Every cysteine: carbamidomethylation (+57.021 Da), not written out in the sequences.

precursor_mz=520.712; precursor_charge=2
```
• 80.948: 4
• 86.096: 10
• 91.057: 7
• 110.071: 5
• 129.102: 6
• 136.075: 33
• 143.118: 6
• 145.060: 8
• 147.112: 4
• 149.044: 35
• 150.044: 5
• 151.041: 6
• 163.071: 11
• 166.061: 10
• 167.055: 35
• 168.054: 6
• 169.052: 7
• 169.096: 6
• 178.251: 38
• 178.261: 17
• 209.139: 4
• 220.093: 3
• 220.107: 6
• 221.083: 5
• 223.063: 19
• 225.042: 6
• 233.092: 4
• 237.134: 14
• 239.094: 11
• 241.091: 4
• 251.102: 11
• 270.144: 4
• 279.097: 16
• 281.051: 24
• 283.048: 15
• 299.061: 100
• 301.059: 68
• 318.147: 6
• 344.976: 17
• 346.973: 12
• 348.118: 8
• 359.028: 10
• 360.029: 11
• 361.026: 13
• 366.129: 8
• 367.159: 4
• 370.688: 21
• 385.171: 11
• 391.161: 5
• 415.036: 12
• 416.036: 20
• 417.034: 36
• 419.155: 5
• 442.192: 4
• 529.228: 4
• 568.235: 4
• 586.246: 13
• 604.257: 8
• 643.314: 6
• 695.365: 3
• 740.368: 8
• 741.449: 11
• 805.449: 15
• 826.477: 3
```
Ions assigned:
ion	m/z
y2	163.071
y3	220.093
y7	604.257
b2	279.097
b3	366.129
y2-H2O	145.060
y7-H2O	586.246
b3-H2O	348.118
b4-H2O	419.155
a2	251.102
imm. Y	136.075
Shortlist:
- YDSAPATDGSG, 0.80
- something else, 0.20

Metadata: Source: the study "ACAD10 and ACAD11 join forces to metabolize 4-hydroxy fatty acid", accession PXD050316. Sample species: Homo sapiens. Digested with trypsin. Spectra were acquired by HCD fragmentation; the instrument was Orbitrap Fusion Lumos.